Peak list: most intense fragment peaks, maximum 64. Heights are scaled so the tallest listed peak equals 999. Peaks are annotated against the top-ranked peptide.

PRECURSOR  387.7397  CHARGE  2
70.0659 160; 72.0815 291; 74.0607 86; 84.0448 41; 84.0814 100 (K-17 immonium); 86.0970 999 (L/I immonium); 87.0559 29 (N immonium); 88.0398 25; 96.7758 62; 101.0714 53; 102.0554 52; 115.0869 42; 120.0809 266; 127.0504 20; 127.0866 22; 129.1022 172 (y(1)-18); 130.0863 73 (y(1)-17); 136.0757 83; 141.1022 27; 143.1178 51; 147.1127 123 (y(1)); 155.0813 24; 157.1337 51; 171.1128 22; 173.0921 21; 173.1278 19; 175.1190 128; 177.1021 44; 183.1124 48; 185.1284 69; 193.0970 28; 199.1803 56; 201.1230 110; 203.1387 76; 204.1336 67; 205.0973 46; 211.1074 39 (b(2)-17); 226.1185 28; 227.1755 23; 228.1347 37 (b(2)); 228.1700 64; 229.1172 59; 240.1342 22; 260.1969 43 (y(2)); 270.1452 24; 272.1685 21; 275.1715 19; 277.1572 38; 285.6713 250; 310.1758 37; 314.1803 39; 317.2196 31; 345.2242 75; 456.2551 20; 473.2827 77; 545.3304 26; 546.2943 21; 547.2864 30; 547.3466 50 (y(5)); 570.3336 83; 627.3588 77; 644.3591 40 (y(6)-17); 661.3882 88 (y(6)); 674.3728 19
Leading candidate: LNSSLLK
Confidence: 90%
Also possible: none found
PTMs: none; Chemical formula: C34H63N9O11; Calculated monoisotopic mass: 773.4647 Da; Share of listed intensity explained: 36%; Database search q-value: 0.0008; Observed mass: 773.465 Da
Probably co-isolated: FGPQGIR (2+, m/z 387.72): y(1) (175.1190), b(2) (205.0973), y(3) (345.2242), y(4) (473.2827), y(5) (570.3336), y(6) (627.3588)

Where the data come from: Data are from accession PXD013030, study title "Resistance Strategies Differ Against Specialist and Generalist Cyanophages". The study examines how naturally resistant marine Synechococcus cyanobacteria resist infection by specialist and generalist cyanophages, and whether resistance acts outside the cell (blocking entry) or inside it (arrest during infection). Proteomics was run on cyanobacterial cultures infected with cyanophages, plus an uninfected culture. Recorded for this sample: organism: Synechococcus; treatment: cyanophage infection. Enzyme: trypsin. Spectra were recorded on Q Exactive using HCD fragmentation.